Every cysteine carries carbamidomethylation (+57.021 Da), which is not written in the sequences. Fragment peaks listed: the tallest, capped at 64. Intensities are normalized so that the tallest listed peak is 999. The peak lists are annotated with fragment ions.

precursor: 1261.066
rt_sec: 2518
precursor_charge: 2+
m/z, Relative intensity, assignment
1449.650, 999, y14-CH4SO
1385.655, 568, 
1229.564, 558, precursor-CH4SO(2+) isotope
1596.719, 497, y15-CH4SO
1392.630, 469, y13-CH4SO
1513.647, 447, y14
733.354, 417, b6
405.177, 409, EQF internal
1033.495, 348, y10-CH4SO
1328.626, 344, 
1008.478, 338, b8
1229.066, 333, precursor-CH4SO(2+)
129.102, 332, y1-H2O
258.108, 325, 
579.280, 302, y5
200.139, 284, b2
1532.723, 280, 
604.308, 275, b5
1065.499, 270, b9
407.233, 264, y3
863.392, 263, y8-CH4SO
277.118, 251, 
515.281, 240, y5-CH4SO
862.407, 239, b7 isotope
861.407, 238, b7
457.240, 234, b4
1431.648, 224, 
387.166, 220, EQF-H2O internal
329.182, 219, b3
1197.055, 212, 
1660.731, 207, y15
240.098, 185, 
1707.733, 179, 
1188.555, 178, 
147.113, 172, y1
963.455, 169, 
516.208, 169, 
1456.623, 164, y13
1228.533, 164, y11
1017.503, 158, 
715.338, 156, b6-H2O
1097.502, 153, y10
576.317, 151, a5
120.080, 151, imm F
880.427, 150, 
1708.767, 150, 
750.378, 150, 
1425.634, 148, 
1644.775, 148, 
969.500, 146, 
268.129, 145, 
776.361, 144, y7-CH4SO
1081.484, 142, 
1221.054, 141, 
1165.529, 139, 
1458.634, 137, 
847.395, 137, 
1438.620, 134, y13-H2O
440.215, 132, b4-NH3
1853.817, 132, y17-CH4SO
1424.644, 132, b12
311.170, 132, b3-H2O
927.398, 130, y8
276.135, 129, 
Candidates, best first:
1) AKEQFEQFGPMMGLSNM(ox)GDM(ox)IK, probability 99%
Modifications: oxidation on M17 and oxidation on M20
Elemental formula: C107H169N27O35S4
Calculated mass: 2520.1157 Da
Share of listed intensity explained: 67%
Order not shown by the fragments: A1-K2, P10-M11, G13-L14, S15-M17, G18-D19, M20-I21

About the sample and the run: Sample source (organism): Prevotella intermedia ATCC 25611 = DSM 20706. Prevotella intermedia was fractionated into membrane, soluble, detergent-extracted inner membrane and outer membrane vesicle samples to characterise its O-glycoproteome. Some membrane and vesicle samples were partially deglycosylated with trifluoromethanesulfonic acid. Proteins were separated by SDS-PAGE into 12 gel segments, digested and analysed by LC-MS/MS. The sample: strain: ATCC 25611. The peptides come from proteins digested with trypsin. Tandem mass spectra were obtained on Orbitrap Fusion Lumos.